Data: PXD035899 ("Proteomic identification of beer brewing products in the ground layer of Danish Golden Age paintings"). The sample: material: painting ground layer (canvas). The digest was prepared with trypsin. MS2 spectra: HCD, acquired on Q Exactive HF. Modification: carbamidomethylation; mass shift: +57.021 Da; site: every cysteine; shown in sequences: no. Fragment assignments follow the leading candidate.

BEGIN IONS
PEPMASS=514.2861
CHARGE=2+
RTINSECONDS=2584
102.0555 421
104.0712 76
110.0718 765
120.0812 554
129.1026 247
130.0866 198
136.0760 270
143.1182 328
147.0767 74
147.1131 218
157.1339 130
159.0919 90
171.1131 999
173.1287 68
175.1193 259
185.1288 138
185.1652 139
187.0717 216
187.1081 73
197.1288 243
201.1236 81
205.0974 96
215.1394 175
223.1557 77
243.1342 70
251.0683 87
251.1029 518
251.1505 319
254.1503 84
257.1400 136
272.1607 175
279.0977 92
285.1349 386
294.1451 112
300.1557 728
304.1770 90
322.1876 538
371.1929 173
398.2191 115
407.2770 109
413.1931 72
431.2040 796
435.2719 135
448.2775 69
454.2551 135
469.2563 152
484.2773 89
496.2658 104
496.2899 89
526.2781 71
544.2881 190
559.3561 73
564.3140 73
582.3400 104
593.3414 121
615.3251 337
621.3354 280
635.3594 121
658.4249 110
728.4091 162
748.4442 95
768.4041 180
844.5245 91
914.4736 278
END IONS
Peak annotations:
mz,ion
102.0555,imm E
110.0718,imm H
120.0812,imm F
143.1182,a2
147.0767,y2
157.1339,internal IA-CO
171.1131,b2
185.1288,internal IA
187.0717,internal GE
205.0974,internal FG
215.1394,internal EI-CO
223.1557,internal LH-CO
243.1342,internal EI
251.1505,internal LH
257.1400,internal HF-CO
272.1607,a3
285.1349,internal HF
294.1451,y3
300.1557,b3
322.1876,internal ALH
371.1929,internal GEIA
398.2191,internal LHF
413.1931,y4-H2O
431.2040,y4
435.2719,internal IALH
469.2563,internal ALHF
484.2773,b5
544.2881,y5
615.3251,y6
728.4091,y7
914.4736,y9
Hits:
1) LGEIALHFGA	99%
PTMs: none
Calculated mass: 1026.5498 Da
Error: +7.6 ppm
Cleavages seen: 8 of 9
From protein: Alcohol dehydrogenase 4 (ADH4, P10127)
Observed mass: 1026.558 Da
Peptide ends: one end was not made by the enzyme
Order taken from the database: G9-A10